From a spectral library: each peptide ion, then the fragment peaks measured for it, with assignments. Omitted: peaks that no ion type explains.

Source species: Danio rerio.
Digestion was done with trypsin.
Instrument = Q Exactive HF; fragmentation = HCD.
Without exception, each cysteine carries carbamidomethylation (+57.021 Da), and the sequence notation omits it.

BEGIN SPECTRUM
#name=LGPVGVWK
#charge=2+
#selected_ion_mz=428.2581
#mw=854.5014
[143.118, 10] (a2)
[147.113, 16] (y1)
[159.091, 12] (imm. W)
[254.149, 13] (internal GPV)
[333.191, 25] (y2)
[343.205, 100] (y6++)
[489.281, 56] (y4)
[588.352, 31] (y5)
[685.401, 36] (y6)
[742.426, 73] (y7)
END SPECTRUM
Reliability: near certain, 99%